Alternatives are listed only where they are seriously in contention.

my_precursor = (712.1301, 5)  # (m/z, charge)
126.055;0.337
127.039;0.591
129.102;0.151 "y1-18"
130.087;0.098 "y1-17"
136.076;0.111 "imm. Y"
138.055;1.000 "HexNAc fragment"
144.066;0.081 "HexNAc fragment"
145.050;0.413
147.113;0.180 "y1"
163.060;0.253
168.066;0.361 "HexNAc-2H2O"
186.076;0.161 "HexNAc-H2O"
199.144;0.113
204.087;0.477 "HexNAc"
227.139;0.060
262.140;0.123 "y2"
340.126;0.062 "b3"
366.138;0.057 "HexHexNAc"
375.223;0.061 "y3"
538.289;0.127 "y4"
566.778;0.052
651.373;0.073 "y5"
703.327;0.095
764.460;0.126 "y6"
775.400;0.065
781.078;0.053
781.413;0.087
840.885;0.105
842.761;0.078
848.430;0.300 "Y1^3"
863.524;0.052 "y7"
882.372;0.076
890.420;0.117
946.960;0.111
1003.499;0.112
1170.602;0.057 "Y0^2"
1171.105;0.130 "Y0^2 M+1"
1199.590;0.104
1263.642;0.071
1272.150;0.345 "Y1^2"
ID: SDHVN[Glycan:HexNAc2Hex5]RTEVSTNHVLIYLDK
Reliability: 90%
PTMs: an N-glycan of composition HexNAc2Hex5 on N5
Elemental formula: C147H238N32O69
Theoretical neutral mass: 3555.6098 Da
Intensity explained: 59%
Observed mass: 3555.614 Da
Order taken from the database: S1-H3, V4-H13

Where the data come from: Protein cleavage by trypsin. For these measurements the instrument was Q Exactive and fragmentation was done by HCD.